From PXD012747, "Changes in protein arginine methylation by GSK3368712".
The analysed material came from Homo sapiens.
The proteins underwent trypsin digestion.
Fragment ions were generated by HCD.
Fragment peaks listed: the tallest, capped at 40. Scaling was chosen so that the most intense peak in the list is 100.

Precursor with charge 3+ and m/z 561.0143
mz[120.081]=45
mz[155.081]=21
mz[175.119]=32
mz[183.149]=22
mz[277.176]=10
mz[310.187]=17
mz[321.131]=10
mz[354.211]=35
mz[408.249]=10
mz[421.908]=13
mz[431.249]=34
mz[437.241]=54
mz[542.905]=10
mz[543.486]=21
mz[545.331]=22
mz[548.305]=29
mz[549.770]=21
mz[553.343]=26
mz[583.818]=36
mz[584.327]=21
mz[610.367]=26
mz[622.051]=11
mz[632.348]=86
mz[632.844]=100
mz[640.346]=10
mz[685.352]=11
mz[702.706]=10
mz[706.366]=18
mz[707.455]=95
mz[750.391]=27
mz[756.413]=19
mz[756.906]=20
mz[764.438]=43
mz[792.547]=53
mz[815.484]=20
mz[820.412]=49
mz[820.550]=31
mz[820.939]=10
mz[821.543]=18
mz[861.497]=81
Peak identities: 175.119 -> y1, 277.176 -> y5^2, 354.211 -> y7^2, 431.249 -> y9^2, 553.343 -> y5, 610.367 -> y6, 707.455 -> b6, 764.438 -> y8, 792.547 -> a7, 820.550 -> b7, 861.497 -> y9
Potential peptides:
1. VR[Dimethyl]PVLNLPGPGPALPR (unlikely, 35%)
2. something else (likely, 65%)
Precursor neutral mass: 1680.021 Da